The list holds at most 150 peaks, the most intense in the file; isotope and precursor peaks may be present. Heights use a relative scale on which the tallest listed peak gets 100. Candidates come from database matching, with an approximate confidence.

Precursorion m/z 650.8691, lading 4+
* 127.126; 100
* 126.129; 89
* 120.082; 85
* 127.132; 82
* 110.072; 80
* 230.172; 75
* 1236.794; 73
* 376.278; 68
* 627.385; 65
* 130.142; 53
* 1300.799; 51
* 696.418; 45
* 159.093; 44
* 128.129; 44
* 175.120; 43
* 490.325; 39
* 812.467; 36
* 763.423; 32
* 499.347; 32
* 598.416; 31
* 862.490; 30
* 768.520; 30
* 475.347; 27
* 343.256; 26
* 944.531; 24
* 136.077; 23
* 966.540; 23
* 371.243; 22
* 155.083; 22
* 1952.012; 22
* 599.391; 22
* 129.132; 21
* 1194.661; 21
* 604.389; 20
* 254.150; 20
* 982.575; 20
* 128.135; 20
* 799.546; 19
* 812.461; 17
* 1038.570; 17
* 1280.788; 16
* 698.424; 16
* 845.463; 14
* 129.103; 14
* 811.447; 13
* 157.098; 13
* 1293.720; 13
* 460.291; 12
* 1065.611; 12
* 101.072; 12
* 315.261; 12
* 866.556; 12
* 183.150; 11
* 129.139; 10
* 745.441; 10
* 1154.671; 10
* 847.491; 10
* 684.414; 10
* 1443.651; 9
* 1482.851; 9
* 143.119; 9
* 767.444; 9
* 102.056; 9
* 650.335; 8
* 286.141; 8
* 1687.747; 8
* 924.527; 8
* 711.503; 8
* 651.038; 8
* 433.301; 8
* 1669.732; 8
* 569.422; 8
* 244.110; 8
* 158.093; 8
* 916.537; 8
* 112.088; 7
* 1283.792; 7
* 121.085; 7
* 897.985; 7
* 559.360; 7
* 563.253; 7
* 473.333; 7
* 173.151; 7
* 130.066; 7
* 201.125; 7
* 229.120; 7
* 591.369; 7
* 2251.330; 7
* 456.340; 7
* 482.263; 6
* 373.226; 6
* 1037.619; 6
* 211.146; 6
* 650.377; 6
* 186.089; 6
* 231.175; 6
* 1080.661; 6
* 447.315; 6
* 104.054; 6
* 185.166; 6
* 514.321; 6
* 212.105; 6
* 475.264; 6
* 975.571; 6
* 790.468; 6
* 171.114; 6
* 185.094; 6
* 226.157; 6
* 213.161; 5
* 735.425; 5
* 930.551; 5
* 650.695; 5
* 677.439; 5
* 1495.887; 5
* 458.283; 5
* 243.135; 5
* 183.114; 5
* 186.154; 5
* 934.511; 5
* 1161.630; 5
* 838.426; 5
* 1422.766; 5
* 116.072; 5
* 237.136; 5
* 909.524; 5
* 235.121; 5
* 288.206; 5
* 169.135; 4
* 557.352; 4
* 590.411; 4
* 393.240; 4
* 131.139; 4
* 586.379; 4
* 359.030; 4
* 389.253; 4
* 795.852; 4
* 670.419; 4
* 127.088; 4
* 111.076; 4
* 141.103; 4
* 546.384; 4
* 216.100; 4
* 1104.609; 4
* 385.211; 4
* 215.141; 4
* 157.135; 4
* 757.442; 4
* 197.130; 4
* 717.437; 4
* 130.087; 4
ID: [+229.1629]-IFHANPGVIDLGVNIDHVATLR (99%)
Modified residues: a TMT 6/10/11-plex tag on the N-terminus | Elemental formula: C115[13C]4H191N32[15N]O32 | Calculated mass: 2599.4437 Da | Precursor error: +1.4 ppm | Matched intensity: 50% | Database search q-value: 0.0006 | Protein: Pyridoxine 5'-phosphate synthase (pdxJ, Q0K8N6) | Organism: Cupriavidus necator | Neutral mass: 2599.447 Da
Peak annotations: y1 175.120, y2 288.206, y3 389.253, y4 460.291, y5 559.360, y6 696.418, y7 811.447, y8 924.527, y9 1038.570, y11 1194.661, y13 1422.766, b1 343.256, b2 490.325, b3 627.385, b4 698.424, b5 812.461, b6 909.524, b7 966.540, b8 1065.611, b10 1293.720, y1-NH3 158.093, y3-H2O 371.243, b7-NH3++ 475.264, a1 315.261, a3 599.391, a8 1037.619, int(PGV) 254.150, int(DLG) 286.141, int(GVID) 385.211, int(PGVID) 482.263, immonium H 110.072, immonium R-NH3 112.088, immonium F 120.082, whole tag 230.172, reporter ion 126.129, reporter ion 127.126, reporter ion 127.132, reporter ion 128.129, reporter ion 128.135, reporter ion 129.132, reporter ion 129.139, reporter ion 130.142, reporter ion 131.139, immonium H isotope 111.076, immonium F isotope 121.085, whole tag isotope 231.175

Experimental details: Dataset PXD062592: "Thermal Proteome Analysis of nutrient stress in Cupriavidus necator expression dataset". The sample was obtained from Cupriavidus necator H16. The peptides come from proteins digested with trypsin. Run on Q Exactive. Where isotope peaks gave a fragment's charge, it was converted to its singly charged m/z.